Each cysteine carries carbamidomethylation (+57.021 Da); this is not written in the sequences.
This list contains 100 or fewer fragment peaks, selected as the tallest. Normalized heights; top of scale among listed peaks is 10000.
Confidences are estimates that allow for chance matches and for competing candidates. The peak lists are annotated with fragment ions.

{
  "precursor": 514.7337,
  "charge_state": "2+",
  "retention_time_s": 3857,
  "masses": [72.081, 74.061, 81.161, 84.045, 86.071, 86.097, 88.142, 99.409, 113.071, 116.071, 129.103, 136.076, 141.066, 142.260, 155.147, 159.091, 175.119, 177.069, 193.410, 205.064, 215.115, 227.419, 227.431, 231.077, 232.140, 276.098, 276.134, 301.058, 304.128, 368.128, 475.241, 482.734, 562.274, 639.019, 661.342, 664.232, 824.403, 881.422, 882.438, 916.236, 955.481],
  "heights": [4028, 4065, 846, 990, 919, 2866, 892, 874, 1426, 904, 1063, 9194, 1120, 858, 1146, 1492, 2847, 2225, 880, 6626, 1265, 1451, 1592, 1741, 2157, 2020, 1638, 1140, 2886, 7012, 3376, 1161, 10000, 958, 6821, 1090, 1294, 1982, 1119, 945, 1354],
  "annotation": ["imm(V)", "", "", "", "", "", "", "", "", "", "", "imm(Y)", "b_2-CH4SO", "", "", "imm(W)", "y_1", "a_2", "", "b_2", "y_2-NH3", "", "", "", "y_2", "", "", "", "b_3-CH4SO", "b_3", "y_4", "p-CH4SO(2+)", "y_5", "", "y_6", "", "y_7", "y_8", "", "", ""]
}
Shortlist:
1. M[Oxidation]GYVSGWGR | 99%
Formula: C45H65N13O13S | Calculated monoisotopic mass: 1027.4546 Da | Precursor error: -1.7 ppm | Matched intensity: 67% | Bonds covered: 7 of 8 | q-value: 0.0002 | Taxon: Rattus norvegicus | Residues whose order the peaks leave open: G6-W7

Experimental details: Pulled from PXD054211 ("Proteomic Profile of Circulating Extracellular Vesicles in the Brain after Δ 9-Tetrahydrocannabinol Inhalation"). Source organism: Rattus norvegicus. CSF EVs isolated by size-exclusion columns, lysed in RIPA, chloroform/methanol precipitated, reduced, alkylated, trypsin digested, C18 desalted; nanoLC-MS/MS on Q Exactive HF-X with HCD, label-free quantitation, triplicate injections. The sample: strain: Wistar; material: cerebrospinal fluid extracellular vesicles; extract: size-exclusion EV isolation, RIPA lysis, tryptic digest. Protease used: trypsin. Instrument = Q Exactive HF-X.